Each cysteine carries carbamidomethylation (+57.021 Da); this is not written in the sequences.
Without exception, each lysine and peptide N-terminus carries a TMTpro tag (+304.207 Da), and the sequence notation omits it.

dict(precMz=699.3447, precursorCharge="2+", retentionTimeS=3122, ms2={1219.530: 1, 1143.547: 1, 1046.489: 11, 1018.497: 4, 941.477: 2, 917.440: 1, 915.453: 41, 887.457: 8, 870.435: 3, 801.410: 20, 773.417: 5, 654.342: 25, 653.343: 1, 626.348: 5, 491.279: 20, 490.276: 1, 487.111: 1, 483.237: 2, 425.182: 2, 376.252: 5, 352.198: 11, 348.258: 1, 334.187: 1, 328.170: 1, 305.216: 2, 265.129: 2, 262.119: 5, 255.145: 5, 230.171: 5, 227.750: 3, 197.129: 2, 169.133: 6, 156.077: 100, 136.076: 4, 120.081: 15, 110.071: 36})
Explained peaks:
| m/z | ion |
|---|---|
| 110.071 | imm(H) |
| 120.081 | imm(F) |
| 136.076 | imm(Y) |
| 156.077 | y1 |
| 169.133 | internal PV-CO |
| 197.129 | internal PV |
| 255.145 | y2 |
| 262.119 | internal FN |
| 305.216 | whole tag |
| 328.170 | internal MPV |
| 334.187 | y3-H2O |
| 348.258 | a1 |
| 352.198 | y3 |
| 376.252 | b1 |
| 425.182 | internal YFN |
| 483.237 | y4 |
| 491.279 | b2 |
| 626.348 | a3 |
| 654.342 | b3 |
| 773.417 | a4 |
| 801.410 | b4 |
| 887.457 | a5 |
| 915.453 | b5 |
| 1018.497 | a6 |
| 1046.489 | b6 |
| 1143.547 | b7 |
Best match: ADYFNMPVH
Probability: 0.99
Not ruled out: none in contention
Elemental formula: C58[13C]7H93N13[15N]2O17S
Calculated mass: 1396.6770 Da
Precursor mass error: -1.5 ppm
Matched intensity: 94%
Backbone bonds with an ion: 8 of 8
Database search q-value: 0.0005
Protein: Lysine-specific demethylase 5C (KDM5C, P41229)
Protein positions: 406-414
Organism: Homo sapiens
Neutral mass: 1396.675 Da
Order not fixed by the main ion series: none

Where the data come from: Taxonomy: Homo sapiens. Peptides were produced with trypsin as the protease. The experiment used HCD for fragmentation.